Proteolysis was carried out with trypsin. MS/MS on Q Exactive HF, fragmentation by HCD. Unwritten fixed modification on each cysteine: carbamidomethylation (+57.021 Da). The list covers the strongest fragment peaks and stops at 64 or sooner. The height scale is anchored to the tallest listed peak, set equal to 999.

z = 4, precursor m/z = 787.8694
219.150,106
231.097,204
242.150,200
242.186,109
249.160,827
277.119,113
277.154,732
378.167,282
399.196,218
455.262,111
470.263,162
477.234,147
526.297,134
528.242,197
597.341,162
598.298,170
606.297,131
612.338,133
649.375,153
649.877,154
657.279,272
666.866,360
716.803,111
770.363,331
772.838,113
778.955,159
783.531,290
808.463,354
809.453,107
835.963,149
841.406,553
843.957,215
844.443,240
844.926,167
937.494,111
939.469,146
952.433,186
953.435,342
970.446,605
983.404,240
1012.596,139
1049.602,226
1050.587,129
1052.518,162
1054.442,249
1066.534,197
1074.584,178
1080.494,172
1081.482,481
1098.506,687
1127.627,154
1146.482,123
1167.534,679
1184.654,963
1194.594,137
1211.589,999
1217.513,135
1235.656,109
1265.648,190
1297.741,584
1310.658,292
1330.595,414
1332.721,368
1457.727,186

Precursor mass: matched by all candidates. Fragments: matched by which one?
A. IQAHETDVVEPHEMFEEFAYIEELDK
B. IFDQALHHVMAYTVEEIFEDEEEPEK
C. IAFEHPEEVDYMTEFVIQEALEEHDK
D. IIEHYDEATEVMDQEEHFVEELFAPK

Which one? C, IAFEHPEEVDYMTEFVIQEALEEHDK.

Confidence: 0.99
Fragment assignments: 1211.589: y10; 1098.506: y9; 1167.534: b10; 970.446: y8; 841.406: y7; 1081.482: y9-NH3; 1330.595: b11; 953.435: b8; 770.363: y6; 1310.658: y11; 378.167: internal VDY; 657.279: y5; 399.196: y3; 231.097: internal TE; 242.150: internal IQ; 528.242: y4; 952.433: y8-H2O; 1457.727: y12; 1080.494: y9-H2O; 598.298: b5; 470.263: internal VIQE; 477.234: internal TEFV; 606.297: y10 2+; 277.119: internal FE; 772.838: b13-H2O 2+